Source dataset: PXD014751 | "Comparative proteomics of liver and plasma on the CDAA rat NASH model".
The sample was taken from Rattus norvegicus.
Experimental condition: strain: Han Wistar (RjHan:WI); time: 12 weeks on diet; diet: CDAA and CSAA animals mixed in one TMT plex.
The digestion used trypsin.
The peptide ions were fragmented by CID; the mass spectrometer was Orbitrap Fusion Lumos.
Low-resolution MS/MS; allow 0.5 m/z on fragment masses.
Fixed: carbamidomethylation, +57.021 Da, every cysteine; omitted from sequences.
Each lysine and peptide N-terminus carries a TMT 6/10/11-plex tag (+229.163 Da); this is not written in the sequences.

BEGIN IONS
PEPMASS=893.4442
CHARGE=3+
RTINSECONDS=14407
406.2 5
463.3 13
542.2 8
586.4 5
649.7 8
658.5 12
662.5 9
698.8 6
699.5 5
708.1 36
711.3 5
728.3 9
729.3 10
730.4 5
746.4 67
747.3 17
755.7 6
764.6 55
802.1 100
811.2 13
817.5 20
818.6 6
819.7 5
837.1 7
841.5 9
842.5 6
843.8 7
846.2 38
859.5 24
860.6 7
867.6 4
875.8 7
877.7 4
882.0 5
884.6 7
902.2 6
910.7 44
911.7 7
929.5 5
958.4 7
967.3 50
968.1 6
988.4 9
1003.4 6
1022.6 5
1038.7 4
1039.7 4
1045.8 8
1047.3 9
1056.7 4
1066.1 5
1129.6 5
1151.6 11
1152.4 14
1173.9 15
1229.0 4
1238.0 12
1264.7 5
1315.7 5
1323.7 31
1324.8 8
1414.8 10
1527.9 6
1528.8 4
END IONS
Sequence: ILCSNPNTGEVLYELPTNTQW (90%)
PTMs: only the fixed ones
Molecular formula: C116[13C]4H185N28[15N]O38S
Mass error: -5.7 ppm
Observed mass: 2677.311 Da
Order not fixed by the main ion series: I1-N5, P6-T8, G9-E10, P16-T17, N18-T19
Identified fragments: 746.4 y6, 859.5 y7, 988.4 y8, 1151.6 y9, 1264.7 y10, 817.5 b5, 1129.6 b8, 1315.7 b10, 658.5 b10++, 1414.8 b11, 708.1 b11++, 1527.9 b12, 764.6 b12++, 846.2 b13++, 910.7 b14++, 967.3 b15++, 1066.1 b17++, 1173.9 b19++, 1238.0 b20++, 728.3 y6-H2O, 729.3 y6-NH3, 841.5 y7-H2O, 837.1 b13-H2O++, 730.4 y6-NH3 isotope, 747.3 y6 isotope, 818.6 b5 isotope, 860.6 y7 isotope, 1528.8 b12 isotope